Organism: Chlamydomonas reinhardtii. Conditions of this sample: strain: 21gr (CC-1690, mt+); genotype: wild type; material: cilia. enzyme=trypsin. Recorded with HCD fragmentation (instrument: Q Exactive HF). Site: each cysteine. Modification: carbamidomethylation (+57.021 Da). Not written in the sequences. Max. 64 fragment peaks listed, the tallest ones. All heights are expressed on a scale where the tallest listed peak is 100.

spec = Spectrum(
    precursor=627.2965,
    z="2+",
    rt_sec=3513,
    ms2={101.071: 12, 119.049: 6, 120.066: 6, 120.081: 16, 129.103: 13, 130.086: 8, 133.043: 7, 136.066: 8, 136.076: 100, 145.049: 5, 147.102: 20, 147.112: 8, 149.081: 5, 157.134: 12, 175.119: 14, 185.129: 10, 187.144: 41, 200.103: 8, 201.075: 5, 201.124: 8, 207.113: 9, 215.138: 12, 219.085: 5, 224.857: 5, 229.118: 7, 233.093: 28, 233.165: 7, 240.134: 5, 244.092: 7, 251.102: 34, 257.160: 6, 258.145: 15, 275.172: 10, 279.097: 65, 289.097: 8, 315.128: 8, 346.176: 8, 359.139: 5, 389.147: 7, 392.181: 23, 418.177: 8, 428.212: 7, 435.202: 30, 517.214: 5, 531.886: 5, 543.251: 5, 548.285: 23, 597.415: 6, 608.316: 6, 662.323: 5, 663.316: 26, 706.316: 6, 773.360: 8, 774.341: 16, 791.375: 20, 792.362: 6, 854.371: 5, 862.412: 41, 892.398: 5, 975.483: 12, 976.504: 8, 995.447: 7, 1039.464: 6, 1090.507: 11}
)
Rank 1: YDLAQDLCQK
Confidence: 0.99
Elemental formula: C53H84N14O19S
Theoretical neutral mass: 1252.5758 Da
Intensity explained: 68%
Backbone bonds with an ion: 9 of 9
Measured neutral mass: 1252.578 Da
Annotation: 101.071 [immonium Q] | 129.103 [y1-H2O] | 130.086 [y1-NH3] | 133.043 [immonium C(cam)] | 136.076 [immonium Y] | 147.112 [y1] | 157.134 [LA-CO internal] | 185.129 [LA internal] | 200.103 [AQ internal] | 201.124 [DL-CO internal] | 229.118 [DL internal] | 244.092 [QD internal] | 251.102 [a2] | 257.160 [y2-H2O] | 258.145 [y2-NH3] | 275.172 [y2] | 279.097 [b2] | 289.097 [CQ internal] | 315.128 [AQD internal] | 389.147 [DLC internal] | 392.181 [b3] | 418.177 [y3-NH3] | 428.212 [DLAQ internal] | 435.202 [y3] | 548.285 [y4] | 663.316 [y5] | 706.316 [b6] | 773.360 [y6-H2O] | 774.341 [y6-NH3] | 791.375 [y6] | 862.412 [y7] | 975.483 [y8] | 1090.507 [y9]